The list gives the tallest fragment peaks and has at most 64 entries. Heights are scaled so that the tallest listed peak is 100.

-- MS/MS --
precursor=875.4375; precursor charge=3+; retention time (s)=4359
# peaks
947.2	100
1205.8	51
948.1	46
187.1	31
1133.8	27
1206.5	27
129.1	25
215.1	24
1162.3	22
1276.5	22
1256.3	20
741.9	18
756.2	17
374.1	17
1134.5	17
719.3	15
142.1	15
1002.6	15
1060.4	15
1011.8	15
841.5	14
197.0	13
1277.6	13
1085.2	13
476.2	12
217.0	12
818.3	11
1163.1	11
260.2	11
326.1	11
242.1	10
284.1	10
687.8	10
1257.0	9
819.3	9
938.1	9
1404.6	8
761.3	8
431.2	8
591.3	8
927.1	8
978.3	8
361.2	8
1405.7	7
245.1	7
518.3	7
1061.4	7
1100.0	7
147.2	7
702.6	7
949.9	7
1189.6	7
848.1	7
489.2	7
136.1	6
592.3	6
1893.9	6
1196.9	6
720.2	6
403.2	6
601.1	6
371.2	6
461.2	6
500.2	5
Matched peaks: 129.1: y1-H2O | 136.1: immonium Y | 147.2: y1 | 187.1: a2 | 197.0: b2-H2O | 215.1: b2 | 242.1: y2-H2O | 260.2: y2 | 284.1: b3-H2O | 371.2: y3-H2O | 476.2: y4 | 591.3: y5 | 719.3: y6 | 720.2: y6+i | 756.2: y19^3 | 818.3: y7 | 938.1: y16-H2O^2 | 947.2: y16^2 or y8 | 1002.6: y17-H2O^2 | 1011.8: y17^2 | 1060.4: y9 | 1061.4: y9+i | 1085.2: y18^2 | 1133.8: y19^2 | 1162.3: y20^2 | 1189.6: y10 | 1205.8: y21^2 | 1256.3: y22^2 | 1276.5: y11 | 1277.6: y11+i | 1404.6: y12 | 1405.7: y12+i
Best candidate: ITSGPFEPDLYKSELEVQDSELK [0.99]
Mods: none | Formula: C117H182N26O42 | Calculated mass: 2623.2905 Da | Precursor error: +0.1 ppm | Explained intensity: 62%

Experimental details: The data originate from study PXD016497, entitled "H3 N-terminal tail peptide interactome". Sample source (organism): Xenopus laevis. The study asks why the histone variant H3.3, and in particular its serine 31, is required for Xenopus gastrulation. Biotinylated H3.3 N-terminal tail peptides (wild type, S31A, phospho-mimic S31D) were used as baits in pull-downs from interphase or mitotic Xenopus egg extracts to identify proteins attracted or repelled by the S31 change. Recorded for this sample: material: egg extract; extract: biotinylated H3.3 N-terminal tail peptide pull-down, streptavidin beads. Cleavage enzyme: trypsin. Instrument used: Orbitrap Fusion. Fragmentation used: HCD. Fragment masses are of low resolution, good to about 0.5 m/z.